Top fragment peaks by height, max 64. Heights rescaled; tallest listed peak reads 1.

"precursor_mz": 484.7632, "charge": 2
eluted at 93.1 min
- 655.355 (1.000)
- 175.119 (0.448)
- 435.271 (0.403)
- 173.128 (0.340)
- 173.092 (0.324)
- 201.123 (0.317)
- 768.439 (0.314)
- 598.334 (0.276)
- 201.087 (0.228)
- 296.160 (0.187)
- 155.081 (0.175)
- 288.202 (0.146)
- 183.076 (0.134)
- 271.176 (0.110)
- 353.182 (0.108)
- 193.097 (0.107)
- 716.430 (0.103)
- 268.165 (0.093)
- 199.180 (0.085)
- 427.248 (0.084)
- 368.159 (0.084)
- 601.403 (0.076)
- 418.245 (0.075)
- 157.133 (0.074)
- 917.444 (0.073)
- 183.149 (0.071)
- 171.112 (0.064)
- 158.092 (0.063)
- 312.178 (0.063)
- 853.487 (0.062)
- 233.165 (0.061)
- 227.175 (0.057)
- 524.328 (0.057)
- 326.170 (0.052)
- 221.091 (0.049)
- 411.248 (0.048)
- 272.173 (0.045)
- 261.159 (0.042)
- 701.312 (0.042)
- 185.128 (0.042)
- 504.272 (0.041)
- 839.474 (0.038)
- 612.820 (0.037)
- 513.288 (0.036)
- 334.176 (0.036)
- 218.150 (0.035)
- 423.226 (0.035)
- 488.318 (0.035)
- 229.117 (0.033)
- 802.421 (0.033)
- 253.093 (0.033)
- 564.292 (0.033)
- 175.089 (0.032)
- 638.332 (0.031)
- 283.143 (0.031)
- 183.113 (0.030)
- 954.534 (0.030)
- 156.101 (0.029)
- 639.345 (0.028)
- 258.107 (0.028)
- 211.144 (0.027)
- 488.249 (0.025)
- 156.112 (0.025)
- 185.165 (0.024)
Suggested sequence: EALGYFLR
Estimated probability: 99%
Elemental formula: C46H69N11O12; Calculated mass: 967.5127 Da; Mass error: -0.9 ppm; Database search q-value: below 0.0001; From protein: DUF2326 domain-containing protein (SPO1235, Q5LU23); Residues: 152-159; Species: Ruegeria pomeroyi; Neutral mass: 967.512 Da; Residues whose order the peaks leave open: none
Annotation: 157.133 is internal AL-CO | 158.092 is y1-NH3 | 171.112 is internal LG | 173.092 is a2 | 175.119 is y1 | 183.076 is b2-H2O | 185.128 is internal AL | 193.097 is internal GY-CO | 201.087 is b2 | 221.091 is internal GY | 233.165 is internal FL-CO | 261.159 is internal FL | 271.176 is y2-NH3 | 288.202 is y2 | 296.160 is b3-H2O | 334.176 is internal LGY | 353.182 is b4-H2O | 368.159 is internal GYF | 418.245 is y3-NH3 | 435.271 is y3 | 598.334 is y4 | 638.332 is y5-NH3 | 655.355 is y5 | 768.439 is y6 | 839.474 is y7

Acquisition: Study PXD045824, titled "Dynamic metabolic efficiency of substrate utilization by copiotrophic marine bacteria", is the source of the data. The study covers Alteromonas macleodii and Ruegeria pomeroyi DSS-3. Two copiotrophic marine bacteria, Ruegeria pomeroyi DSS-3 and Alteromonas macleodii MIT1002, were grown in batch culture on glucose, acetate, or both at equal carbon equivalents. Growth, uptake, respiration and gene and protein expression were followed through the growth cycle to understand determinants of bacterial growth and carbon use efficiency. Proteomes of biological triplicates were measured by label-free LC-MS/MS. Sample conditions: strain: DSS-3; material: cells; medium: glucose + acetate. Protease for the digest: trypsin. The instrument used was Orbitrap Fusion.